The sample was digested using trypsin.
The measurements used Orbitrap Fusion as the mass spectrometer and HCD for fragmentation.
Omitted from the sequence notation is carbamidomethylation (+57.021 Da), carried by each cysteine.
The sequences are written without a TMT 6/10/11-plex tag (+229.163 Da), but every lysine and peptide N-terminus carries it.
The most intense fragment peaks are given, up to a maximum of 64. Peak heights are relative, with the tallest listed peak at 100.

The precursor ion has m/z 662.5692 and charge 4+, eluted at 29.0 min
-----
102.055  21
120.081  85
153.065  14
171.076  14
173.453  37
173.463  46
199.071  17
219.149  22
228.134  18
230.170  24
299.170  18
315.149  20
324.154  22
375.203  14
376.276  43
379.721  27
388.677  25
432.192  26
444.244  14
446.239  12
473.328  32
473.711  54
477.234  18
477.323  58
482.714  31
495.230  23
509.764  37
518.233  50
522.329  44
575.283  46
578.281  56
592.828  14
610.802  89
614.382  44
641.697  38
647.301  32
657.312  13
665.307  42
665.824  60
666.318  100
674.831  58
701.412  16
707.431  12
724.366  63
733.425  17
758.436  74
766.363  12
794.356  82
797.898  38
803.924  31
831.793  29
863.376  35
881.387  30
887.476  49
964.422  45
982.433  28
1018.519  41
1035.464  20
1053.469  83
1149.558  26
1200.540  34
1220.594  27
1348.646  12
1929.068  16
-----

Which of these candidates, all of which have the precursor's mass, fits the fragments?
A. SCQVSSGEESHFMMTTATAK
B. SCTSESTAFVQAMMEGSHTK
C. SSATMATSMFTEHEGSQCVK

Pick B, SCTSESTAFVQAMMEGSHTK. Looking at matched b and y ions, we get 3 for A, 26 for B and 1 for C.

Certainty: high, 99%
Fragment ions: y1 (376.276) | y2 (477.323) | y3 (614.382) | y4 (701.412) | y5 (758.436) | y5^2+ (379.721) | y6 (887.476) | y6^2+ (444.244) | y7 (1018.519) | y7^2+ (509.764) | y8 (1149.558) | y8^2+ (575.283) | y9 (1220.594) | y9^2+ (610.802) | y10 (1348.646) | y10^2+ (674.831) | y11^2+ (724.366) | y12^2+ (797.898) | b2 (477.234) | b3 (578.281) | b4 (665.307) | b5 (794.356) | b6 (881.387) | b7 (982.433) | b8 (1053.469) | b9 (1200.540) | y10-H2O^2+ (665.824) | y10-NH3^2+ (666.318) | b4-H2O (647.301) | b6-H2O (863.376) | b7-H2O (964.422) | b8-H2O (1035.464) | a5 (766.363) | int(VQ) (228.134) | int(VQA) (299.170) | int(FVQ) (375.203) | int(AFVQ) (446.239) | imm E (102.055) | imm F (120.081) | tag ion (230.170)